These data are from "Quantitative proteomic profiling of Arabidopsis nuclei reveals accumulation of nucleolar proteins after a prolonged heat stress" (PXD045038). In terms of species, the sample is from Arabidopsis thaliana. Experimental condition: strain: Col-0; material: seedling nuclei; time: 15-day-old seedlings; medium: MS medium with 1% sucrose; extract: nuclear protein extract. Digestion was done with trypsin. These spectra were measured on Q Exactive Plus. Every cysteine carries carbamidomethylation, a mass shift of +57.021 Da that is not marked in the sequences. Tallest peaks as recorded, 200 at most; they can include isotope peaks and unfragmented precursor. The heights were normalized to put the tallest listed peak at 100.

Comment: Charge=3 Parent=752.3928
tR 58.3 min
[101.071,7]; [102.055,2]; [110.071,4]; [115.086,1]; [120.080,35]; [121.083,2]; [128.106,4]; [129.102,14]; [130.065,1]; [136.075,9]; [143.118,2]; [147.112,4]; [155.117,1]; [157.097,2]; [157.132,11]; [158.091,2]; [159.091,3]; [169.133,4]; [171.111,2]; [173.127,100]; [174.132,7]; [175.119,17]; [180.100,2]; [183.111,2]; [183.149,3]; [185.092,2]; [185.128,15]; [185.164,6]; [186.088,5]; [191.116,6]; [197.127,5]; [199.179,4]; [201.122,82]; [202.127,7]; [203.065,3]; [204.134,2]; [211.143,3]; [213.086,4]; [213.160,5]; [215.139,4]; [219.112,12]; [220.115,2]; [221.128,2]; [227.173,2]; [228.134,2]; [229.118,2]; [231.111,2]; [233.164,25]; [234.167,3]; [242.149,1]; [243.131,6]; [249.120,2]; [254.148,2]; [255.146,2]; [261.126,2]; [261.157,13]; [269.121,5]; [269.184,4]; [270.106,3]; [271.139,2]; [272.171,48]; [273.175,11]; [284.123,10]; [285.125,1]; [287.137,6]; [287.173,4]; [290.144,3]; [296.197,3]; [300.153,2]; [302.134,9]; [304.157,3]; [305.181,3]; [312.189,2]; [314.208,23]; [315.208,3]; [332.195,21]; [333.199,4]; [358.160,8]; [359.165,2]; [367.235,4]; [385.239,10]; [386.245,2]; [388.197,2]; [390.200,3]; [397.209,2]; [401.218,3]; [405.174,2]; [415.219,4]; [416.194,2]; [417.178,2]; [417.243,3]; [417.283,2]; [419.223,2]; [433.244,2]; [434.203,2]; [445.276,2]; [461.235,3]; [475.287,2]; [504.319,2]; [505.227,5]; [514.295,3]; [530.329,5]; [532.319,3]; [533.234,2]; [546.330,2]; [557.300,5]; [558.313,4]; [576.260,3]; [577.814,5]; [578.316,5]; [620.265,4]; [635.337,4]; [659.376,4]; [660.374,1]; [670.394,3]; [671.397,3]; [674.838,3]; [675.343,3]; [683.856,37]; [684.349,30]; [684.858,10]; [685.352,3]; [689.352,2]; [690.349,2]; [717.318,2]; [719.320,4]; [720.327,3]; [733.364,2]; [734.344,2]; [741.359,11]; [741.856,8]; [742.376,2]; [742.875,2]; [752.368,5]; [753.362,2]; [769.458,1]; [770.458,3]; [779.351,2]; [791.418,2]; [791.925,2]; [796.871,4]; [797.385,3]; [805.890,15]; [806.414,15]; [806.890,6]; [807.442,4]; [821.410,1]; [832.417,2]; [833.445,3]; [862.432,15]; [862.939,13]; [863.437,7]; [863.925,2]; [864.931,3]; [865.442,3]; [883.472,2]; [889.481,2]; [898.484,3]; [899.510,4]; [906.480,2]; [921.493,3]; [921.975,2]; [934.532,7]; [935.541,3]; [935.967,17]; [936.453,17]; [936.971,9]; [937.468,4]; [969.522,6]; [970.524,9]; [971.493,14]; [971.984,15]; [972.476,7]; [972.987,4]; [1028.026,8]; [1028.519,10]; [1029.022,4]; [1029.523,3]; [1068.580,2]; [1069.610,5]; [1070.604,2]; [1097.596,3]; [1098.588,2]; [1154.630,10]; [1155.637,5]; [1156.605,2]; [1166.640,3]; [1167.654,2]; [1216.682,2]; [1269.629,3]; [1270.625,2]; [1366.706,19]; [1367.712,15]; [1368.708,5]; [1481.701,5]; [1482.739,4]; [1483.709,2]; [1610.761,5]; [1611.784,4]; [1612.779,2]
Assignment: TVIAFIEDPDGYKFELLER
How sure: 99%
Mods: none
Elemental formula: C105H159N23O32
Calculated mass: 2254.1522 Da
Mass error: +2.0 ppm
Matched intensity: 60%
Observed mass: 2254.157 Da
Residues the ladder does not order: T1-V2, K13-F14
Peak identities:
- 175.12: y1
- 304.16: y2
- 417.24: y3
- 530.33: y4
- 659.38: y5
- 934.53: y7
- 1097.60: y8
- 1154.63: y9
- 577.81: y9 2+
- 1269.63: y10
- 635.34: y10 2+
- 1366.71: y11
- 683.86: y11 2+
- 1481.70: y12
- 741.36: y12 2+
- 1610.76: y13
- 805.89: y13 2+
- 862.43: y14 2+
- 935.97: y15 2+
- 971.49: y16 2+
- 1028.03: y17 2+
- 201.12: b2
- 314.21: b3
- 385.24: b4
- 532.32: b5
- 889.48: b8
- 158.09: y1-NH3
- 287.14: y2-NH3
- 674.84: y11-H2O 2+
- 796.87: y13-H2O 2+
- 797.39: y13-NH3 2+
- 183.11: b2-H2O
- 296.20: b3-H2O
- 367.24: b4-H2O
- 514.30: b5-H2O
- 173.13: a2
- 504.32: a5
- 157.13: int. IA-CO
- 185.09: int. DP-CO
- 185.13: int. IA
- 185.16: int. VI-CO
- 191.12: int. AF-CO
- 213.09: int. DP
- 213.16: int. VI
- 219.11: int. AF
- 233.16: int. FI-CO
- 261.16: int. FI
- 270.11: int. PDG
- 332.20: int. IAF
- 358.16: int. IED
- 390.20: int. FIE
- 505.23: int. FIED
- 102.06: immonium E
- 120.08: immonium F
- 136.08: immonium Y
- 121.08: immonium F M+1
- 174.13: a2 M+1
- 202.13: b2 M+1
- 220.12: int. AF M+1
- 234.17: int. FI-CO M+1
- 315.21: b3 M+1
- 333.20: int. IAF M+1
- 359.17: int. IED M+1
- 386.25: b4 M+1
- 578.32: y9 2+ M+1
- 660.37: y5 M+1
- 675.34: y11-H2O 2+ M+1
- 741.86: y12 2+ M+1
- 862.94: y14 2+ M+1
- 863.44: y14 2+ M+2
- 935.54: y7 M+1
- 1028.52: y17 2+ M+1
- 1029.02: y17 2+ M+2
- 1029.52: y17 2+ M+3
- 1155.64: y9 M+1
- 1270.63: y10 M+1
- 1367.71: y11 M+1
- 1368.71: y11 M+2
Another precursor seems to contribute: ANTFVAEVLGLDPR, charge 2, m/z 751.40; its peaks: b2 186.09, y2 272.17, b4 434.20, y5 557.30, y7 769.46, b8 832.42